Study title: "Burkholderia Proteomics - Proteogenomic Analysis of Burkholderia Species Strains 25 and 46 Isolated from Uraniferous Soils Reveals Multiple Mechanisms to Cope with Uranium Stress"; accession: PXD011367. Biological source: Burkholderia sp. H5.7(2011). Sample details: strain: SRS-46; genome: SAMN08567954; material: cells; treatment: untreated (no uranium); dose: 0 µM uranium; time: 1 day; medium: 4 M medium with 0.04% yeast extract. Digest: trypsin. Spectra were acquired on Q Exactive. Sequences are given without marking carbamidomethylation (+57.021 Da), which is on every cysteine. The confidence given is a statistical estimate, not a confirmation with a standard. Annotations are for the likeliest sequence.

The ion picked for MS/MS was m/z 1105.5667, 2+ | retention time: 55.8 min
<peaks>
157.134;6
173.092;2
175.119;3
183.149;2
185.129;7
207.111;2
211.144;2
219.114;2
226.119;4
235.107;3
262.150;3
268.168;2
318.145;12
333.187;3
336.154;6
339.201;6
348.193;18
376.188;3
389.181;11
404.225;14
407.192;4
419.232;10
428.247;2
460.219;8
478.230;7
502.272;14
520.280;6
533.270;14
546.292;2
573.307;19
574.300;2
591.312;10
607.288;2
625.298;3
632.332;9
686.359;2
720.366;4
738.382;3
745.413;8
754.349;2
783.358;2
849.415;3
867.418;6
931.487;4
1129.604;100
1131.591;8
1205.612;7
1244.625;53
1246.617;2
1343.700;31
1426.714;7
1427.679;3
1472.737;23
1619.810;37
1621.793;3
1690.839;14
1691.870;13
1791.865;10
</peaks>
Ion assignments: {"175.119": "y1", "262.150": "y2", "333.187": "y3", "404.225": "y4", "533.270": "y5", "632.332": "y6", "745.413": "y7", "931.487": "y8", "1129.604": "y10", "1244.625": "y11", "1343.700": "y12", "1472.737": "y13", "1619.810": "y14", "1690.839": "y15", "1791.865": "y16", "185.129": "b2", "348.193": "b3", "419.232": "b4", "520.280": "b5", "591.312": "b6", "738.382": "b7", "867.418": "b8", "502.272": "b5-H2O", "573.307": "b6-H2O", "720.366": "b7-H2O", "849.415": "b8-H2O", "157.134": "a2", "173.092": "AT internal", "207.111": "YA-CO internal", "219.114": "AF internal", "235.107": "YA internal", "318.145": "YAT-H2O internal", "336.154": "YAT internal", "376.188": "FEV internal", "407.192": "YATA internal"}
Sequence: AIYATAFEVDPTWLVEAASR
Estimated probability: 0.99
Mods: none
Molecular formula: C102H152N24O31
Theoretical neutral mass: 2209.1055 Da
Share of listed intensity explained: 82%
Bonds covered: 17 of 19
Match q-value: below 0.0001
Measured neutral mass: 2209.119 Da